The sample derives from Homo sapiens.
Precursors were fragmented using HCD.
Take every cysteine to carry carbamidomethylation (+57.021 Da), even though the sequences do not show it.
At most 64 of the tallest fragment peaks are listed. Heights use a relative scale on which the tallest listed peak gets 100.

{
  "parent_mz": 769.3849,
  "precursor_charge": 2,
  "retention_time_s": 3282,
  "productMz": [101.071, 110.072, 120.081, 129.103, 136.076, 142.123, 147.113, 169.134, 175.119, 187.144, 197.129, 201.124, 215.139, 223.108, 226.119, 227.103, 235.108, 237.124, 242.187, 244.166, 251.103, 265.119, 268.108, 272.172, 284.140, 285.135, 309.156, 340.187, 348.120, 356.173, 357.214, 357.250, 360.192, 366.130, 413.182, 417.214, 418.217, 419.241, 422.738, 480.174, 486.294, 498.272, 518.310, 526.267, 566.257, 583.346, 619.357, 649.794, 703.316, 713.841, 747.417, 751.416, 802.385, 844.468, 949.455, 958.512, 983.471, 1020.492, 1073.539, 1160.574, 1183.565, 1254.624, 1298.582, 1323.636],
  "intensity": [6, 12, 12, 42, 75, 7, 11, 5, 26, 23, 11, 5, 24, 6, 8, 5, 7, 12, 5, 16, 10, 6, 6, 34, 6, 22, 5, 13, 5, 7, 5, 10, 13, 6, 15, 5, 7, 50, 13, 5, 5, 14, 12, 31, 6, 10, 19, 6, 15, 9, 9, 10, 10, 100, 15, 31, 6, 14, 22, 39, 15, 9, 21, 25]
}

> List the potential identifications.
#1 LTYSDNPQTVFPR: 99%

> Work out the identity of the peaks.
m/z 101.07: imm. Q
m/z 120.08: imm. F
m/z 136.08: imm. Y
m/z 175.12: y1
m/z 187.14: a2
m/z 197.13: b2-H2O
m/z 201.12: int. TV
m/z 215.14: b2
m/z 223.11: int. YS-CO
m/z 226.12: int. PQ
m/z 237.12: int. TY-CO
m/z 251.10: int. YS
m/z 265.12: int. TY
m/z 272.17: y2
m/z 348.12: int. YSD-H2O
m/z 360.19: b3-H2O
m/z 366.13: int. YSD
m/z 419.24: y3
m/z 422.74: y7^2
m/z 480.17: int. YSDN
m/z 518.31: y4
m/z 619.36: y5
m/z 747.42: y6
m/z 844.47: y7
m/z 958.51: y8
m/z 1073.54: y9
m/z 1160.57: y10
m/z 1323.64: y11

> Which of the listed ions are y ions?
y1, y2, y3, y4, y5, y6, y7, y8, y9, y10 and y11.

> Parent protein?
StAR-related lipid transfer protein 7, mitochondrial (STARD7, Q9NQZ5), residues 288 to 300.

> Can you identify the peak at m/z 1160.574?
Identity of m/z 1160.574: y10 - the last 10 residues (SDNPQTVFPR), charge 1+.

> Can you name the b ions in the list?
b2.